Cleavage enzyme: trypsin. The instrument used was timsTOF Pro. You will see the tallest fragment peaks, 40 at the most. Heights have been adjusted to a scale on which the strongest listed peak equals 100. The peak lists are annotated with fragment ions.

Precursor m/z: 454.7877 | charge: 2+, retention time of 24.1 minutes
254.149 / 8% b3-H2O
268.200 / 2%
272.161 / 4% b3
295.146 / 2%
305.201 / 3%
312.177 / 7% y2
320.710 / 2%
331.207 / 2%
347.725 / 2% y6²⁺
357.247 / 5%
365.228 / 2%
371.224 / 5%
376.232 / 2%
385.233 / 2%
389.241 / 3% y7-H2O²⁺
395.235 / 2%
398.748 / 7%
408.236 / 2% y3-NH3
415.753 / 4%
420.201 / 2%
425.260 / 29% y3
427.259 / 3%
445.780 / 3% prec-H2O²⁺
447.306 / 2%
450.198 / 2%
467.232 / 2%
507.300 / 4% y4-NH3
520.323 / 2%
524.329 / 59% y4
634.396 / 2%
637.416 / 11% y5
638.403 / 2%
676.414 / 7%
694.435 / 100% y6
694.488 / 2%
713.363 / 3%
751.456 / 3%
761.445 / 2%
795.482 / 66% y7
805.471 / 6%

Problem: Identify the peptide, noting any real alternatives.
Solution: LTGLVIHR
Match probability: 0.99

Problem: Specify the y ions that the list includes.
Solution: y2, y3, y4, y5, y6 and y7.